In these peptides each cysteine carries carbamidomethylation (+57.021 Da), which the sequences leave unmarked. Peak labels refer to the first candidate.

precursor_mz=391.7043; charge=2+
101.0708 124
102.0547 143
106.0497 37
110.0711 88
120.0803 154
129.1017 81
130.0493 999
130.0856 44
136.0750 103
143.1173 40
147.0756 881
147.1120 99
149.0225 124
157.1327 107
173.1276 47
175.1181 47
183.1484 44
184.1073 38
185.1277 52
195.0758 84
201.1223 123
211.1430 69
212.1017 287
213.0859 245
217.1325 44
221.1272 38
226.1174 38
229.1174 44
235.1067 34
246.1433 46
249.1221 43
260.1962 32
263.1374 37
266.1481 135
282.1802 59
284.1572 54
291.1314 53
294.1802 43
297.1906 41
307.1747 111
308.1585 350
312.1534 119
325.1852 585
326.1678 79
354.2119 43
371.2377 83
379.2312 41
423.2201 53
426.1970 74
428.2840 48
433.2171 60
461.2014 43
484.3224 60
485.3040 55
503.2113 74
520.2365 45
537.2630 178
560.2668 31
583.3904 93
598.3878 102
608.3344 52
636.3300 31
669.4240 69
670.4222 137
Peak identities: y1 +Q = 147.0756; y2 +V = 246.1433; b2 +NP = 212.1017; b3 +L = 325.1852; b5 +PD = 537.2630; b6 +V = 636.3300; y1-17 = 130.0493; y2-17 = 229.1174; b2-17 = 195.0758; b3-18 = 307.1747; b3-17 = 308.1585; b5-17 = 520.2365; a2 = 184.1073; a3 = 297.1906; a6 = 608.3344; int PL-28 = 183.1484; int PL = 211.1430; int PD = 213.0859; int PDV = 312.1534; int LPD = 326.1678; int PLPD = 423.2201; imm. Q = 101.0708
Putative IDs:
* NPLPDVQ (moderate)
Measured neutral mass: 781.394 Da

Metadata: Species: Actinia fragacea. Digest: trypsin. The peptide ions were fragmented by HCD; the mass spectrometer was Q Exactive HF.